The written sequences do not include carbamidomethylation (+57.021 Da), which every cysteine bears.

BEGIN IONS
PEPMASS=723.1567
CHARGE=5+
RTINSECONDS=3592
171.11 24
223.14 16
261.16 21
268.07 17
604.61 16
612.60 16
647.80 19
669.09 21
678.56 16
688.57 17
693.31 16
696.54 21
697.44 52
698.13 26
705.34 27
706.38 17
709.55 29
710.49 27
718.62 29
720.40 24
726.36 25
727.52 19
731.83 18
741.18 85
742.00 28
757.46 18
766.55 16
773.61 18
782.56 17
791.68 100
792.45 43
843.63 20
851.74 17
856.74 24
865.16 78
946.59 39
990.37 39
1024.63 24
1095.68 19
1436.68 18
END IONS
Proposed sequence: SGGGSGGPLSHFYSGSPTSYFTSGLQAGLKQSHLNK (confidence 90%)
Mods: none
Molecular formula: C159H239N45O52
Theoretical neutral mass: 3610.7441 Da
Explained intensity: 51%
Precursor neutral mass: 3610.747 Da
Annotation:
261.16: y2
612.60: y11 2+
669.09: y12 2+
697.44: y13 2+
718.62: b16 2+
726.36: y6
741.18: y14 2+
757.46: b10
791.68: y15 2+
865.16: y16 2+
946.59: y17 2+
990.37: y18 2+
1024.63: y9
1095.68: y10

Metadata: This one is from Mus musculus. Cleaved with trypsin. Fragment m/z values are accurate only to about 0.5.